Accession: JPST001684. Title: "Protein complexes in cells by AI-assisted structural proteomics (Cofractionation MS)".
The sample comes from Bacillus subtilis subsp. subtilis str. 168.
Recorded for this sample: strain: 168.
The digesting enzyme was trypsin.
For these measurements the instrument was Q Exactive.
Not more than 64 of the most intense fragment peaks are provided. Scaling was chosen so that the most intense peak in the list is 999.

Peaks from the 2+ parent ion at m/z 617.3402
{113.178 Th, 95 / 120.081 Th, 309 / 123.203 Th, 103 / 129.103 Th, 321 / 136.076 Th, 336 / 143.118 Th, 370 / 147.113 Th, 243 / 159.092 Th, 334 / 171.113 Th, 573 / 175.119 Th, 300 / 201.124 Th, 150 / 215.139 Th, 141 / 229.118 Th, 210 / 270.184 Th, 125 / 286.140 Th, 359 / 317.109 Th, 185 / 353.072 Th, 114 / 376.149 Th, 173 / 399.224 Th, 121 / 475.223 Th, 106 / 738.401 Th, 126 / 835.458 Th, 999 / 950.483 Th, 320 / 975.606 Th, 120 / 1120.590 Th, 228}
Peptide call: LGIDPYDVLTK
Confidence: 0.99
Not ruled out: none close
Mods: none
Chemical formula: C57H92N12O18
Error: +0.5 ppm
Matched intensity: 74%
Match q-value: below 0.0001
Protein: Gluconokinase (gntK, P12011)
Protein's organism: Bacillus subtilis
Observed mass: 1232.666 Da
Order not shown by the fragments: Y6-T10
Fragment matches: 129.103 is y1-18, 136.076 is immonium Y, 143.118 is a2, 147.113 is y1, 171.113 is b2, 201.124 is internal-ID-28, 215.139 is internal-LT, 229.118 is internal-ID, 286.140 is internal-GID, 376.149 is internal-DPY, 399.224 is b4, 475.223 is internal-PYDV, 738.401 is y6, 835.458 is y7, 950.483 is y8, 1120.590 is y10